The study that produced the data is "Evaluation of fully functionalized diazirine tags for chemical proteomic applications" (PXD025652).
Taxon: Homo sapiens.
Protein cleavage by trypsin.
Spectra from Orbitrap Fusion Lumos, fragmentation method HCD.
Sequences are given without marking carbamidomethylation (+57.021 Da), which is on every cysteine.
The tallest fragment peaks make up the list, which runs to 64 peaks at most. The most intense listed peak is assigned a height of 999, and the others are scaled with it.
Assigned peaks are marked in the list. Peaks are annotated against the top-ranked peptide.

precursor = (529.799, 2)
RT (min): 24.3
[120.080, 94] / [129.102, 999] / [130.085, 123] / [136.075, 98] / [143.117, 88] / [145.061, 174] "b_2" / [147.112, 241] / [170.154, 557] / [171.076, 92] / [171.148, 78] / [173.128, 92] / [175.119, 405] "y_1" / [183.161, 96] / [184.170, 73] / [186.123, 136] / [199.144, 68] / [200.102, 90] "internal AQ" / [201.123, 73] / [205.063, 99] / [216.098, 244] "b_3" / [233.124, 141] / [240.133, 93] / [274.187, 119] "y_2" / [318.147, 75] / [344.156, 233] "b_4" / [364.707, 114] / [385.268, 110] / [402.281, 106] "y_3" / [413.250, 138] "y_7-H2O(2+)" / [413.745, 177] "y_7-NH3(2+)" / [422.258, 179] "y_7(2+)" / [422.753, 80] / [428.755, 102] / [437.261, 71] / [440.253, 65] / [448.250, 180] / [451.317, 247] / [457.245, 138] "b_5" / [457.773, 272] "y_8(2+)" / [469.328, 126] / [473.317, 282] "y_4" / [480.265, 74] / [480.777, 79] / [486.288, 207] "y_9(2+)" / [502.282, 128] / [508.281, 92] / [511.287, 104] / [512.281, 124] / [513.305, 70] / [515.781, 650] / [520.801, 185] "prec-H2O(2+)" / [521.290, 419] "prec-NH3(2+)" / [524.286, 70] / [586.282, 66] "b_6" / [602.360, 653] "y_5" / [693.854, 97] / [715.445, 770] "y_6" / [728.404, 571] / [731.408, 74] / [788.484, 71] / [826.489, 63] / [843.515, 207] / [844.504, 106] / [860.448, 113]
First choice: SGAQLEAKVR (prob. 0.99)
Formula: C44H79N15O15
Monoisotopic mass: 1057.5880 Da
Matched intensity: 41%
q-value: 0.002
Protein match: Voltage-gated monoatomic cation channel TMEM109 (TMEM109, Q9BVC6)
Taxon: Homo sapiens
Precursor neutral mass: 1057.583 Da
Peptide ends: one end was not made by the enzyme
Stretches of unproven order: none